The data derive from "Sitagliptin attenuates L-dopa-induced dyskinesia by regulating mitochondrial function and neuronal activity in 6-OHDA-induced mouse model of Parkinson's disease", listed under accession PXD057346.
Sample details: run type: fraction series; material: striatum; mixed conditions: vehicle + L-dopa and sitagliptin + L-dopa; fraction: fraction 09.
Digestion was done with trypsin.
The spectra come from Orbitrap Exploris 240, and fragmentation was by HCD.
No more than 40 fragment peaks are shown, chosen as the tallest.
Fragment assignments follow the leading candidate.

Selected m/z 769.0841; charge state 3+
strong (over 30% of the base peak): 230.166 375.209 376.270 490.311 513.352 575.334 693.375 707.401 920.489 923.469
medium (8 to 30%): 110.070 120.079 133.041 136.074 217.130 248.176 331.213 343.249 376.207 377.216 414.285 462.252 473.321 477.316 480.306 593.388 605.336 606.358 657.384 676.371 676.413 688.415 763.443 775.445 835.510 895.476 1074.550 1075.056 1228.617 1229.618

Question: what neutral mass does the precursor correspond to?
The value is 2304.230 Da, the product of (m/z − 1.00728) and 3.

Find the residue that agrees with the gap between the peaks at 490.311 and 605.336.
The spacing comes out at 115.025. That corresponds to aspartate (D), residue mass 115.027.

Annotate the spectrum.
y1: 376.270
y3: 490.311
y4: 605.336
y5: 676.371
y7: 920.489
b1: 331.213
b2: 462.252
b3: 575.334
b4: 688.415
b5: 775.445
b10++: 693.375
imm. F: 120.079
intact tag: 230.166

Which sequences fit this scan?
#1 [TMT6plex]-TMIISPERLDPFADGGK[TMT6plex] 99%
Another precursor seems to contribute: [TMT6plex]-IAVYSC[Carbamidomethyl]PFDGM[Oxidation]ITETK[TMT6plex], 3+, precursor 769.39. Ions: b2 414.285, y2 477.316, b3 513.352, y3 606.358, b4 676.413, y4 707.401, b5 763.443, b6 923.469